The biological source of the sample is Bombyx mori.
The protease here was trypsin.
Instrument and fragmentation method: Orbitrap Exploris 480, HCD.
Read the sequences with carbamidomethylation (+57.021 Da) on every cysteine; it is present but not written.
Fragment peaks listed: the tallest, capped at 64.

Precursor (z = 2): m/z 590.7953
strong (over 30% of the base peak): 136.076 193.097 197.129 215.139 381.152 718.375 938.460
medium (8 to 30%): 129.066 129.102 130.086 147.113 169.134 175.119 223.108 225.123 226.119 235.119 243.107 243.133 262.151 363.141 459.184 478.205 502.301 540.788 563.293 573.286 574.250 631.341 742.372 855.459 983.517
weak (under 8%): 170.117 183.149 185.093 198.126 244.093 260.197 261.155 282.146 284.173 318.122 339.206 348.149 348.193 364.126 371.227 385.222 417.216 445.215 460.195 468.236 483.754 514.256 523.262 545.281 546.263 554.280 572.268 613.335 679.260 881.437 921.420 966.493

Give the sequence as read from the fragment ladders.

Precursor m/z = 590.7953, charge = 2+, neutral mass = 1179.576 Da.

y series from the C-terminal end, starting value H2O + H+ (19.018):
y1 147.113: +128.095 = K
y2 260.197: +113.084 = L/I
y4 502.301: +242.104 = a gap that could be N + Q
y5 631.341: +129.040 = E
y6 718.375: +87.034 = S
y7 881.437: +163.062 = Y
y8 938.460: +57.023 = G
End of the y ladder to MH+: 242.12 = a gap that could be E + L/I, or K + N

Result: <gap 242.12>GYSE<gap 242.104>LK, incomplete where a mass is shown. Read L as L or I.

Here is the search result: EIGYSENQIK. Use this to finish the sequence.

242.12 Da is EI, whose residues add up to 242.127.
242.104 Da is NQ, whose residues add up to 242.102.
The whole peptide comes to 1179.577 Da, against 1179.576 measured.

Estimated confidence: very high
Marked peaks: 136.076: immonium Y, 215.139: a2, 718.375: y6, 938.460: y8, 129.102: y1-18, 147.113: y1, 225.123: b2-18, 130.086: y1-17, 243.133: b2, 459.184: internal SENQ, 502.301: y4, 243.107: internal NQ, 631.341: y5, 881.437: y7, 613.335: y5-18, 260.197: y2, 282.146: b3-18, 244.093: internal EN, 371.227: y3-17